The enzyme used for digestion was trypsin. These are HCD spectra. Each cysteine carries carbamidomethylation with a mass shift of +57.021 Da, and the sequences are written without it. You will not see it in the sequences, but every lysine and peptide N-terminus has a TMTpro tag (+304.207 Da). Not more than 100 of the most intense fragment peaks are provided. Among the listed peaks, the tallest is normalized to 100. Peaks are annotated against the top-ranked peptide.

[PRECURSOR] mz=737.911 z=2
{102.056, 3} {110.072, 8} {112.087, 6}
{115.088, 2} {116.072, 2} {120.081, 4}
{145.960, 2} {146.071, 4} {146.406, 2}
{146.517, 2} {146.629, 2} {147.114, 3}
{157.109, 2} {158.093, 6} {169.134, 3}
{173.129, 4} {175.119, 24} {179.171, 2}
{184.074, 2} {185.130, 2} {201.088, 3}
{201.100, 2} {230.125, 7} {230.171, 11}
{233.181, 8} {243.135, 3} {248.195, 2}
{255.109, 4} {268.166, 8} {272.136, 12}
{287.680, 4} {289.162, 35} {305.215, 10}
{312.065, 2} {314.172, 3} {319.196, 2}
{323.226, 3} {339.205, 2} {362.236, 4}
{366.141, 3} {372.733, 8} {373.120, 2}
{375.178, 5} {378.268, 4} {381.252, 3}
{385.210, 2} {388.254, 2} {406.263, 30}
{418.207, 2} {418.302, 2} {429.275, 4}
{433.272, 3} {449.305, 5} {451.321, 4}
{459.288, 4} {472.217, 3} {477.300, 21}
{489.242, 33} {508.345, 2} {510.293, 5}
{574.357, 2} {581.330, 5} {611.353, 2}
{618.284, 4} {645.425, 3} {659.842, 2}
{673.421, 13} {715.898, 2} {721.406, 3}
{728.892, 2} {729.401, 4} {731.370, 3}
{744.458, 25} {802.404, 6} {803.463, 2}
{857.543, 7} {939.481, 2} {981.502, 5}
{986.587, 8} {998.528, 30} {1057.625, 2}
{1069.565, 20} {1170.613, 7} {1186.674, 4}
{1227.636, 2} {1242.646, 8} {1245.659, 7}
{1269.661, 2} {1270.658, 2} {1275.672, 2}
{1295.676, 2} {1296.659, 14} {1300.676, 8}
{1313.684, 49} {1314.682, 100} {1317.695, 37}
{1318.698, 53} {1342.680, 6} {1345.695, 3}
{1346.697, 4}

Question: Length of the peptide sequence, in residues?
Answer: It contains 11 residues.

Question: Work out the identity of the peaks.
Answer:
ion	m/z
y2+	289.162
y4+	489.242
b1+	406.263
y9+	998.528
b5+	744.458
y1+	175.119
b2+	477.300
y10+	1069.565
b4+	673.421
y2-NH3+	272.136
whole tag	305.215
int(APV)	268.166
b7+	986.587
b6+	857.543
y1-NH3+	158.093
y7+	802.404
imm R-NH3	112.087
a2+	449.305
int(PVALEA)	581.330
int(PVALE)	510.293
y9-NH3+	981.502
p-NH3++	729.401
b9+	1186.674
b2-H2O+	459.288
a1+	378.268
y5+	618.284
y6+	731.370
a4+	645.425
int(ALE)	314.172
int(PVAL)	381.252
y4-NH3+	472.217
imm E	102.056
int(APVA)	339.205
int(ALEA)	385.210
b3+	574.357
y3+	418.207
b8+	1057.625
y1-H2O+	157.109

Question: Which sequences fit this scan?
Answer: {"TAPVALEAENR": 0.99}

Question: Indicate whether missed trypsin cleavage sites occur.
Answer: Missed sites: 0.

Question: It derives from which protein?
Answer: Synaptotagmin-like protein 2 (SYTL2, Q9HCH5, Homo sapiens), residues 759 to 769.

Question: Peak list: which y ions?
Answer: y1, y2, y3, y4, y5, y6, y7, y9 and y10.

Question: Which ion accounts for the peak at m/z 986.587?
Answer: The peak at m/z 986.587 is the ion b7+, which here means the first 7 residues (TAPVALE), charge 1+.